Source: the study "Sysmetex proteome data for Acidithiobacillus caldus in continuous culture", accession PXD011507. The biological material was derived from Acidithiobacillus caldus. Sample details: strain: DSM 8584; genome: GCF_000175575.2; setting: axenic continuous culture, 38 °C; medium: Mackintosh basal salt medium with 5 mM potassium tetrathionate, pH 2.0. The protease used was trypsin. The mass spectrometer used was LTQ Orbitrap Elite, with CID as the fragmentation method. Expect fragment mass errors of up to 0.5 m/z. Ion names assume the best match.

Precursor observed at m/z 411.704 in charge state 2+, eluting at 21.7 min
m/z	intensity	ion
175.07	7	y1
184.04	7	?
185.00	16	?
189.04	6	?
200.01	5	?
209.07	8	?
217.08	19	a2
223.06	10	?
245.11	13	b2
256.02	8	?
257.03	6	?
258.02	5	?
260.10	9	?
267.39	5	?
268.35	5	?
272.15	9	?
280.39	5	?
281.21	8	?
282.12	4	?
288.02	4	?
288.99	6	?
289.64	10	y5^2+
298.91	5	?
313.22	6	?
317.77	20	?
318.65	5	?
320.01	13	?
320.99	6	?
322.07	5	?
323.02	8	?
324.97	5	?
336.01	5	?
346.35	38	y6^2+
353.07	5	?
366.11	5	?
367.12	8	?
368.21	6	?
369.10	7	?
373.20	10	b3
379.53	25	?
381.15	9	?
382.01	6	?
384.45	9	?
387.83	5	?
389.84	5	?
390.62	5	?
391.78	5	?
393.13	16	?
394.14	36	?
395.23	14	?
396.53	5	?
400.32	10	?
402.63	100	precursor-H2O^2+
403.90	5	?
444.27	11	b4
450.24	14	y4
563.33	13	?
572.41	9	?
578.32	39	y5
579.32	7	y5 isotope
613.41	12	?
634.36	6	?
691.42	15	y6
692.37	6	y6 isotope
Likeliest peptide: MIQAGM(+15.99)R
P(correct): 98%
Mods: oxidation on M6
Calculated mass: 821.3888 Da
Bond coverage: 5 of 6
Precursor neutral mass: 821.393 Da